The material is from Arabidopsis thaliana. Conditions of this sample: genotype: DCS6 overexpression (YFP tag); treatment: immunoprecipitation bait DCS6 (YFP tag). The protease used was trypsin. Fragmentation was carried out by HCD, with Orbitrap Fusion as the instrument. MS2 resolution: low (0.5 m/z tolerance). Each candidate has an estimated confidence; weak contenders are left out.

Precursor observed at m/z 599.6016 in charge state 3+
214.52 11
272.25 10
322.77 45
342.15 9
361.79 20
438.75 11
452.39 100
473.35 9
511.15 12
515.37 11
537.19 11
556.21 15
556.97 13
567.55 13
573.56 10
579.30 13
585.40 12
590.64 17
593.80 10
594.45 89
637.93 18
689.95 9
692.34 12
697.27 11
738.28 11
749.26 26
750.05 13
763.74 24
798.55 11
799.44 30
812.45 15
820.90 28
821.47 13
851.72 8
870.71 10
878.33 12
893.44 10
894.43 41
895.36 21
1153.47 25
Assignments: 272.25 (y2), 322.77 (y5^2), 452.39 (y8^2), 749.26 (y14^2), 820.90 (y16^2), 361.79 (b7^2), 894.43 (b9), 1153.47 (b12), 763.74 (b15^2), 799.44 (y7-NH3), 438.75 (b9-H2O^2), 593.80 (precursor-H2O^3), 895.36 (b9+i)
Possible identities:
1. RGSYSNGGDSGDSERPR	99%
Precursor mass error: -0.2 ppm
Matched intensity: 50%
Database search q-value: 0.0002
Observed mass: 1795.783 Da